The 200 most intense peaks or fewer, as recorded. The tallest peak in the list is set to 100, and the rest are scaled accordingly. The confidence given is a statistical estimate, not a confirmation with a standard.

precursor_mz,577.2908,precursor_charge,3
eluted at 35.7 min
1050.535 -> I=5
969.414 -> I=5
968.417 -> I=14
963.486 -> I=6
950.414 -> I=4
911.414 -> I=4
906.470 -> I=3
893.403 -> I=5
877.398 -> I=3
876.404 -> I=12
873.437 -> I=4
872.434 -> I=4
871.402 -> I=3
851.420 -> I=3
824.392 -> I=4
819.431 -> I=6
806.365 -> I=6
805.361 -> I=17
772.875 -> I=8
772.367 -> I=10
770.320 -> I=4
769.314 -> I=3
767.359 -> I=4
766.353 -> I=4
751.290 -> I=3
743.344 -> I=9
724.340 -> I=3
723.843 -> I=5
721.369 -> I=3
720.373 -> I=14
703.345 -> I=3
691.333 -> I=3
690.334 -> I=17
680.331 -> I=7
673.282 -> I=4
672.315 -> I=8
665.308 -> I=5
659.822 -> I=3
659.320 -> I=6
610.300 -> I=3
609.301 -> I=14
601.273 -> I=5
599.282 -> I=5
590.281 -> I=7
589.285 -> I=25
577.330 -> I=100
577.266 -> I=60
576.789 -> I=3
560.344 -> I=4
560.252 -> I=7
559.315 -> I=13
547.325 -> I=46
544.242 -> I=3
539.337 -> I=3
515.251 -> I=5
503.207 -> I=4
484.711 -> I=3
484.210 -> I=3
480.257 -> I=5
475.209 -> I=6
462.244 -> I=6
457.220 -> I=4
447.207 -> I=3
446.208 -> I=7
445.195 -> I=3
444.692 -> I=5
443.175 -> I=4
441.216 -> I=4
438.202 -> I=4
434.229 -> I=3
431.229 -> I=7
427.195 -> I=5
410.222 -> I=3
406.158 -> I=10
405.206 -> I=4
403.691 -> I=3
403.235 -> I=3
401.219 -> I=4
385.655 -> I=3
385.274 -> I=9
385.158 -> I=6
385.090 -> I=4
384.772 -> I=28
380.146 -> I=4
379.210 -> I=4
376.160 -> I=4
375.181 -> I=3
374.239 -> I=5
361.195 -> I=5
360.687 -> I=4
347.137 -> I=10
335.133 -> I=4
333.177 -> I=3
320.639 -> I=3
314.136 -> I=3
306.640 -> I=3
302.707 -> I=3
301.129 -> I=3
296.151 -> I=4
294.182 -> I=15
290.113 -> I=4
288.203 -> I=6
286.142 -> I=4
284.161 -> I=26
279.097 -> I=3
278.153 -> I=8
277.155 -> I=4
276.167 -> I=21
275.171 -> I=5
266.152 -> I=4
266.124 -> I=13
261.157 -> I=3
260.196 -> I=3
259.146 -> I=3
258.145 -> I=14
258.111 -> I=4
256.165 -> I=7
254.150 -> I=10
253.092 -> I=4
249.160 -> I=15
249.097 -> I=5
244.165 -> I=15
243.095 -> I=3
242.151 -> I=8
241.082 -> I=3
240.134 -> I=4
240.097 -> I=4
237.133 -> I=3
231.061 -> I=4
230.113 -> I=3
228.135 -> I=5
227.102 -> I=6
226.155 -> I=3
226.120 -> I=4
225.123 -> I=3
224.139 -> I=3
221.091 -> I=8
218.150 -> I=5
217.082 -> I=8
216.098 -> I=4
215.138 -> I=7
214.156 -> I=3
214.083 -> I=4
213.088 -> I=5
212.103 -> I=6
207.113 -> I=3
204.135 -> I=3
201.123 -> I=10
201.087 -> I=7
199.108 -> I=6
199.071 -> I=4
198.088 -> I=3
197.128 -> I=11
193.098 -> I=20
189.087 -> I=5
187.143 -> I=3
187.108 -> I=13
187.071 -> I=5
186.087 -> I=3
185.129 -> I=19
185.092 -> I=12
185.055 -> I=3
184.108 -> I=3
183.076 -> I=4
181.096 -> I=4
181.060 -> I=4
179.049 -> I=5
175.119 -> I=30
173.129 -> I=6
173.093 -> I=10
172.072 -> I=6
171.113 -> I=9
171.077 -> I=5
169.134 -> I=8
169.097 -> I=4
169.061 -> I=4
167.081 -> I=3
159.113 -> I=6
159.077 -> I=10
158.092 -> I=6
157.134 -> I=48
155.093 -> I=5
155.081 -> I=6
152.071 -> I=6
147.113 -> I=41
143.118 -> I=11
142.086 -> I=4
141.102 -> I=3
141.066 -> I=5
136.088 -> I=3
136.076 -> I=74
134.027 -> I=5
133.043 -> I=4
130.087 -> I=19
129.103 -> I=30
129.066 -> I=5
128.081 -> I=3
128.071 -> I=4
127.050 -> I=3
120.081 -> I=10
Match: HQLTEASGSVC(cam)K(cm)VQK
Assignment confidence: medium
Observed mass: 1728.851 Da
Matched peaks:
y1-H2O 129.10
y1-NH3 130.09
C(cam) immonium 133.04
y1 147.11
b2-NH3 249.10
y2-NH3 258.15
y2-NH3 13C 259.15
b2 266.12
y2 275.17
b5-H2O++ 296.15
y5++ 360.69
b3-H2O 361.20
y3 374.24
b7-H2O++ 375.18
b3 379.21
b8-H2O++ 403.69
y6++ 410.22
b4-H2O 462.24
b4 480.26
y4 560.34
b5 609.30
b5 13C 610.30
b6 680.33
y5-NH3 703.35
y5 720.37
y6 819.43
b8 824.39
b9-H2O 893.40
y7 906.47
b9 911.41
y8 963.49
y9 1050.54

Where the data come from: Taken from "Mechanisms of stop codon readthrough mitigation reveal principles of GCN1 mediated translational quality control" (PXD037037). The study covers Caenorhabditis elegans and Homo sapiens. Enzymatic digestion was performed using trypsin. These are HCD spectra acquired on Q Exactive HF.